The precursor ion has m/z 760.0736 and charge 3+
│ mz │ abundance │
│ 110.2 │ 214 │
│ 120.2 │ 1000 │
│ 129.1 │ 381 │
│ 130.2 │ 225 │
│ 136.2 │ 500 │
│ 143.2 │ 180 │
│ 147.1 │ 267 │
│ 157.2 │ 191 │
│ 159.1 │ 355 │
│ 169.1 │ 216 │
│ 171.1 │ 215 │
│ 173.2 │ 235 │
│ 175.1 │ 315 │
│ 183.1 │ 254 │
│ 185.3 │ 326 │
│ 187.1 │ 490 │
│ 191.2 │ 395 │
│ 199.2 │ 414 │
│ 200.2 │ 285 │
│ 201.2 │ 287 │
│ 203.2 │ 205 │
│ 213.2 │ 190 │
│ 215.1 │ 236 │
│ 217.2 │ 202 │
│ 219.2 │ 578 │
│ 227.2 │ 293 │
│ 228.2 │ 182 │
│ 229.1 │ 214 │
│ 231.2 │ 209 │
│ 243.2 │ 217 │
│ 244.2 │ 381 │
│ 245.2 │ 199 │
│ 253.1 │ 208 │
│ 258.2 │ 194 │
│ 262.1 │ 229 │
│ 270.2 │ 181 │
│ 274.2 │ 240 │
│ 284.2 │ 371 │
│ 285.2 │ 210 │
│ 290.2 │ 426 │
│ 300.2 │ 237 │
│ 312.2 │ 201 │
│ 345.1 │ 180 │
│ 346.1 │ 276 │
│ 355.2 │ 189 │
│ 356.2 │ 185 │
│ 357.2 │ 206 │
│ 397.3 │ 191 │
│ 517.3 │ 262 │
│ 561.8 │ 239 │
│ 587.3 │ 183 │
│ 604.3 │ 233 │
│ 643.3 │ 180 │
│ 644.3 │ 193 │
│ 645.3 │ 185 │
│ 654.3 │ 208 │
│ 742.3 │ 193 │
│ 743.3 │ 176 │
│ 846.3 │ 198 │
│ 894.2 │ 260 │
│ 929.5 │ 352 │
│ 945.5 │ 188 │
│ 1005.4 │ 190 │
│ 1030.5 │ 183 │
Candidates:
* FAAMAGAIDEEKVVLESLGSIK | 0.99
Mods: none
Molecular formula: C101H168N24O33S
Precursor mass error: +2.8 ppm
Precursor neutral mass: 2277.199 Da
Residues whose order the peaks leave open: F1-A2, G6-V13, L15-E16, L18-I21
Identified fragments: y1 = 147.1 | y5 = 517.3 | y6 = 604.3 | y8 = 846.3 | y9 = 945.5 | y17^2 = 894.2 | y18^2 = 929.5 | y20^2 = 1030.5 | b2 = 219.2 | b3 = 290.2 | y1-18 = 129.1 | y2-17 = 243.2 | b2-18 = 201.2 | a2 = 191.2 | a3 = 262.1 | y6-17 or y11^2 = 587.3 | imm. F = 120.2

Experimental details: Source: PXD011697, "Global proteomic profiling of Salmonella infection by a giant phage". The sample under study is from Salmonella phage SPN3US. Enzymatic digestion was performed using trypsin. Acquired on Orbitrap Fusion Lumos. Fragments were measured at unit resolution, so match them within 0.5 m/z.